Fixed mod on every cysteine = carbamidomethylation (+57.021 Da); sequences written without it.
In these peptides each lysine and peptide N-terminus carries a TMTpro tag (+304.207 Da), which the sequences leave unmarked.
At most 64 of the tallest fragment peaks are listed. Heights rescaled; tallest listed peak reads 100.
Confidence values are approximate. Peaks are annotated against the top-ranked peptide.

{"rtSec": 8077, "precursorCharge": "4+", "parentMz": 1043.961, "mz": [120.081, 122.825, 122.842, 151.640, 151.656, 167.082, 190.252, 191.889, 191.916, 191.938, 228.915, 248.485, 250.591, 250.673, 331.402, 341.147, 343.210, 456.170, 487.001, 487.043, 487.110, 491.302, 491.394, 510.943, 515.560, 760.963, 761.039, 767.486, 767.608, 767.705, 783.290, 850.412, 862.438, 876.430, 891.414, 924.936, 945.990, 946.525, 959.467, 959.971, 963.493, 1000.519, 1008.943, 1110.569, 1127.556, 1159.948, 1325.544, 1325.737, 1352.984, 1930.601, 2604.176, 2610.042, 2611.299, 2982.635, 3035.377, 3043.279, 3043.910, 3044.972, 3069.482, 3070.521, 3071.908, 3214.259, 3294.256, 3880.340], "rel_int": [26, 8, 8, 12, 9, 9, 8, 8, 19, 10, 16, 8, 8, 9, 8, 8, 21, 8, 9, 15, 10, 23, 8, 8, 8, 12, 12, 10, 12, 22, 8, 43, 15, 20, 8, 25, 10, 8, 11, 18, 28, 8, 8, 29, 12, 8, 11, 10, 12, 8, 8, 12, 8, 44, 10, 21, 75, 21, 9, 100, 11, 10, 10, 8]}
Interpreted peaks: b5 (850.412), b7 (1110.569), b6 (963.493), imm. F (120.081), y3 (343.210), y18++ (876.430), y20-H3PO4++ iso1 (959.971), y8 (862.438), y10 (1127.556), y20-H3PO4++ (959.467), PNED internal (456.170), PNE internal (341.147)
Interpretation: DSLDDLFPNEDEQS[Phospho]PAPS[Phospho]PGGGDVAAQHGGYEIPAR
Est. probability: 0.60
Observed mass: 4171.815 Da

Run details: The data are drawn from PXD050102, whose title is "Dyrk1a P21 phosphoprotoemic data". Derived from Mus musculus. Whole brains snap-frozen, trypsin-digested, fractionated by solid-phase extraction; phosphopeptides enriched by site-specific antibody immunoaffinity (protein A beads); LC-MS/MS on Orbitrap Fusion. Sample conditions: material: whole brain; time: postnatal day 21; extract: phosphopeptide immunoaffinity enrichment. The proteins had been digested by trypsin. Instrument used: Orbitrap Fusion. Fragmentation used: HCD.